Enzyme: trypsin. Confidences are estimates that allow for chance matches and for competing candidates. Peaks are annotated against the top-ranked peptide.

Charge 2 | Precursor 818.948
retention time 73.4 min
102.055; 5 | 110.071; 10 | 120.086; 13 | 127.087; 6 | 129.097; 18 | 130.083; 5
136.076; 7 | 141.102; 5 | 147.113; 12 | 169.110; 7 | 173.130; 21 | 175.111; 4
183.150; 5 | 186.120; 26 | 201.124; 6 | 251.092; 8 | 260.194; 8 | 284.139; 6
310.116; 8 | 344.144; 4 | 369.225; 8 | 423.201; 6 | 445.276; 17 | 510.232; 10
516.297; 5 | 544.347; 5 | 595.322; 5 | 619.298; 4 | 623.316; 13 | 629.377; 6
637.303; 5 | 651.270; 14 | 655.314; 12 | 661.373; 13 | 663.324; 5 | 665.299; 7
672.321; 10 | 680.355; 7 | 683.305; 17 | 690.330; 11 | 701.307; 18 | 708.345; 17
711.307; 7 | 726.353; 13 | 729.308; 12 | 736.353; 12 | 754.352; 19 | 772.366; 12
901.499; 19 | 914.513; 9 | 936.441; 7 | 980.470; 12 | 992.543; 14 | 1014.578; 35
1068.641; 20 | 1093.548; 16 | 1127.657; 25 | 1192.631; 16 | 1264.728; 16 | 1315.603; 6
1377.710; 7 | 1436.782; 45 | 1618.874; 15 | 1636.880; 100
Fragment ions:
imm. E 102.055
imm. H 110.071
y1 147.113
a2 173.130
b2 201.124
y2 260.194
internal N[+0.9840]GH 310.116
internal LN[+0.9840]GH 423.201
y4 445.276
b5 510.232
y5 544.347
a6 595.322
b6 623.316
y12++ 661.373
b13-H2O++ 680.355
y8 901.499
b9 980.470
y9 1014.578
b10 1093.548
y10 1127.657
b11 1192.631
y11 1264.728
b13 1377.710
y13 1436.782
Proposed peptide: SLN[+0.9840]GHLLDELVGQLK (firm, 99%)
Mods: deamidation on N3
Chemical formula: C72H121N19O24
Explained intensity: 40%
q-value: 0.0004
Precursor neutral mass: 1635.881 Da
Residues the ladder does not order: S1-L2, D8-E9, G12-Q13